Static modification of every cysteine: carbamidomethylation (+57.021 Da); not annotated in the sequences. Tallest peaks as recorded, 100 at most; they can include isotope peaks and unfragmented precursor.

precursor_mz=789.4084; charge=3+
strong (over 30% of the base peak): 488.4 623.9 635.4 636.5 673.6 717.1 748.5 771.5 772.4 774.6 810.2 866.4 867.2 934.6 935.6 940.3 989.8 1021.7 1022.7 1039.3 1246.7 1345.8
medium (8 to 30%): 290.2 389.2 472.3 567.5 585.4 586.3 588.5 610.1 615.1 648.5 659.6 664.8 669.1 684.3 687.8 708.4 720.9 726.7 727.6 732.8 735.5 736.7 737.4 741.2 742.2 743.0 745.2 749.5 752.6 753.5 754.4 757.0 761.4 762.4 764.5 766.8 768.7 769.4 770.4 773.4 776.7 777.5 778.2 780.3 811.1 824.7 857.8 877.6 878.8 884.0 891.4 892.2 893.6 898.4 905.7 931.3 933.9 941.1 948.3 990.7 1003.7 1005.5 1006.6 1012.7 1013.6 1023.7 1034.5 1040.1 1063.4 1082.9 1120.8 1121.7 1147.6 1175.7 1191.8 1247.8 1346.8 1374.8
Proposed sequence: TIQELGQNQYAVSGEIFVVDR
Confidence: high, 99%
Elemental formula: C104H164N28O35; Theoretical neutral mass: 2365.1914 Da; Explained intensity: 57%; Cleavages seen: 14 of 20; From protein: DNA topoisomerase 2-beta (TOP2B, Q02880); Residues: 919-939; Protein's organism: Homo sapiens; Neutral mass: 2365.203 Da; Specificity: one end was not made by the enzyme
Fragment annotation:
290.2,y2
389.2,y3
488.4,y4
635.4,y5
748.5,y6
877.6,y7
934.6,y8
1021.7,y9
1120.8,y10
1191.8,y11
742.2,y13(2+)
891.4,y16(2+)
948.3,y17(2+)
472.3,b4
585.4,b5
770.4,b7
1175.7,b10
588.5,b10(2+)
1246.7,b11
623.9,b11(2+)
1345.8,b12
673.6,b12(2+)
717.1,b13(2+)
810.2,b15(2+)
940.3,b17(2+)
989.8,b18(2+)
1039.3,b19(2+)
567.5,b5-H2O
753.5,b7-NH3
866.4,b16(2+) or b8-H2O
1012.7,y18(2+) or b9
586.3,b5 iso1
636.5,y5 iso1
935.6,y8 iso1
1022.7,y9 iso1
1121.7,y10 iso1
1247.8,b11 iso1
1346.8,b12 iso1

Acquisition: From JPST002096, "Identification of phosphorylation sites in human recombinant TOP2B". The material is from Homo sapiens. Sample conditions: strain: HEK293 (protein source); material: recombinant deubiquitinated TOP2B protein, gel band; method: nano C18 LC-MS/MS, LTQ-Orbitrap Velos Pro, CID top-10. The proteins were cleaved with trypsin. Peptides were fragmented with CID. Fragment masses are of low resolution, good to about 0.5 m/z.